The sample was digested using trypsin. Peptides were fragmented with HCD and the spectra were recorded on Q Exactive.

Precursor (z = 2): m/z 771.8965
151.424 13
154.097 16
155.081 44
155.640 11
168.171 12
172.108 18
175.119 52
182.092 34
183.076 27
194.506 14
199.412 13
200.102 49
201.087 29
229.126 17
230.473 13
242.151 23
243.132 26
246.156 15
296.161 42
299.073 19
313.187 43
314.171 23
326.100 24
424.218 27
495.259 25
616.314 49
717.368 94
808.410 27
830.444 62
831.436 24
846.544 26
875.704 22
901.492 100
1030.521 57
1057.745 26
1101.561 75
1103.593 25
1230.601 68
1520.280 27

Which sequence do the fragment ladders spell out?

The neutral mass is 1541.778 Da for the 2+ precursor at m/z 771.8965.

y series, C-terminal end first, starting from the mass of water plus a proton (19.018):
y1 175.119: +156.101 = R
y2 246.156: +71.037 = A
y 616.314: +370.158 = a gap (residues unknown)
y 717.368: +101.054 = T
y 830.444: +113.076 = L/I
y 901.492: +71.048 = A
y 1030.521: +129.029 = E
y 1101.561: +71.040 = A
y 1230.601: +129.040 = E
Between the last y ion and the whole peptide (MH+): 312.18 = tentatively R + R

From a start of one proton (1.007), the b ions read from the N-terminal end:
b2 200.102: +199.095 = possibly A + Q (order not shown)
b3 313.187: +113.085 = L/I

From these steps alone: [199.095]LEAEALT[370.158]AR. Any L could be I.

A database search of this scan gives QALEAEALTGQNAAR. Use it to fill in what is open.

199.095 = QA (calculated 199.096)
370.158 = GQNA (calculated 370.160)
Peptide mass: 1541.780 Da (calculated).

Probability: 0.99
Identified fragments:
172.108 a2
175.119 y1
182.092 b2-H2O
183.076 b2-NH3
200.102 b2
201.087 internal EA
229.126 y2-NH3
243.132 internal LE
246.156 y2
296.161 b3-NH3
313.187 b3
314.171 internal ALE
424.218 b4-H2O
495.259 b5-H2O
616.314 y6
717.368 y7
808.410 b8-H2O
830.444 y8
901.492 y9
1030.521 y10
1101.561 y11
1230.601 y12